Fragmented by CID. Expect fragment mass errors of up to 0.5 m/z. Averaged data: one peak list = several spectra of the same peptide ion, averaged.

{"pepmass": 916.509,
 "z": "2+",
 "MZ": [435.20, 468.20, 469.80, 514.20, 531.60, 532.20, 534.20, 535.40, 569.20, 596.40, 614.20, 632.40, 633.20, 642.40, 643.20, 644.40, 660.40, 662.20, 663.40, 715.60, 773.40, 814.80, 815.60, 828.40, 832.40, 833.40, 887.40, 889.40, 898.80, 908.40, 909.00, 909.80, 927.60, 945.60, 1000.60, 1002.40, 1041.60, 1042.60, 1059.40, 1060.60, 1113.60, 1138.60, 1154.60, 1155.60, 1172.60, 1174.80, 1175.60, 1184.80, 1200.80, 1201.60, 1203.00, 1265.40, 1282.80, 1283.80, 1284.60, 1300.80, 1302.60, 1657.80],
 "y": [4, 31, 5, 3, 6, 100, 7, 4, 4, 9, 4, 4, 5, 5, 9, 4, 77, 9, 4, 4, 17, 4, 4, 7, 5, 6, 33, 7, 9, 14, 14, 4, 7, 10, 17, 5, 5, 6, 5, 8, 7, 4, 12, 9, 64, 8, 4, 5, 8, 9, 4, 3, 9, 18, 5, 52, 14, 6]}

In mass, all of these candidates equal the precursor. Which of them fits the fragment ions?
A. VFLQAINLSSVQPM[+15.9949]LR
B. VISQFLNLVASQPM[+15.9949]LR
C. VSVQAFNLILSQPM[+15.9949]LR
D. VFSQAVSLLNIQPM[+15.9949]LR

D

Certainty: 99%
Annotated peaks: 435.20: y3 | 532.20: y4 | 660.40: y5 | 773.40: y6 | 887.40: y7 | 1000.60: y8 | 1113.60: y9 | 1200.80: y10 | 632.40: b6 | 832.40: b8 | 945.60: b9 | 1172.60: b11 | 1300.80: b12 | 1657.80: b15 | 514.20: y4-H2O | 642.40: y5-H2O | 614.20: b6-H2O | 927.60: b9-H2O | 1041.60: b10-H2O | 1042.60: b10-NH3 | 1154.60: b11-H2O | 1283.80: b12-NH3 | 1282.80: b12-H2O or y11-NH3 | 908.40: p-NH3 2+ | 1155.60: b11-H2O iso1